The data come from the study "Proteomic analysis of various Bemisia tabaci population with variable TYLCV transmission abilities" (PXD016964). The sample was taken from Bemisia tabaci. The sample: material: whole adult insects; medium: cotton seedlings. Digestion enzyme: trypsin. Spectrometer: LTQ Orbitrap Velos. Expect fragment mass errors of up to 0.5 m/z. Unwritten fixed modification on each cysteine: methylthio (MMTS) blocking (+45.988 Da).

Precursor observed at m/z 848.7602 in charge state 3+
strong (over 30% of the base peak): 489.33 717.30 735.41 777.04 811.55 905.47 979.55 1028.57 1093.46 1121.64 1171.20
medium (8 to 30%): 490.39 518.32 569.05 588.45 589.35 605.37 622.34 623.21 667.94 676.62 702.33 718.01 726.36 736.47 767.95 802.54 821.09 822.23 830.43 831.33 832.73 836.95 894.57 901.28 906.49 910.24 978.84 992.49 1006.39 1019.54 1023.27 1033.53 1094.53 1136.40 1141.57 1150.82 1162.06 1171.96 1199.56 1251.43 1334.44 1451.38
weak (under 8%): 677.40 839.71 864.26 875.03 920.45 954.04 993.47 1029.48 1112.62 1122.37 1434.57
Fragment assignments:
y4	489.33
y5 +V	588.45
y6 +F	735.41
y8 +GI	905.47
y21^2+	1150.82
b8	910.24
b9 +I	1023.27
b10 +L	1136.40
b11 +D	1251.43
b12^2+ +T	676.62
b13^2+ +V	726.36
b14^2+ +T	777.04
b18^2+	978.84
b19^2+ +V	1028.57
b20^2+ +W	1121.64
b21^2+ +V	1171.20
b22^2+ +G	1199.56
y7-H2O	830.43
y7-NH3	831.33
b9-NH3	1006.39
b12-H2O^2+	667.94
b13-NH3	1434.57
b14-H2O^2+	767.95
b15-H2O^2+	811.55
b16-H2O^2+	839.71
b19-H2O^2+	1019.54
b20-H2O^2+	1112.62
b21-H2O^2+	1162.06
y6-H2O or b13-H2O^2+	717.30
y9 or y18^2+	992.49
y10 or y20^2+	1093.46
y4 iso1	490.39
y5 iso1	589.35
y6 iso1	736.47
y8 iso1	906.49
Proposed peptides:
1. MLNSDDSFILDTVTSGIFVWVGK [99%]
PTMs: none
Theoretical neutral mass: 2543.2618 Da
Matched intensity: 73%
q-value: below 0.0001
Precursor neutral mass: 2543.259 Da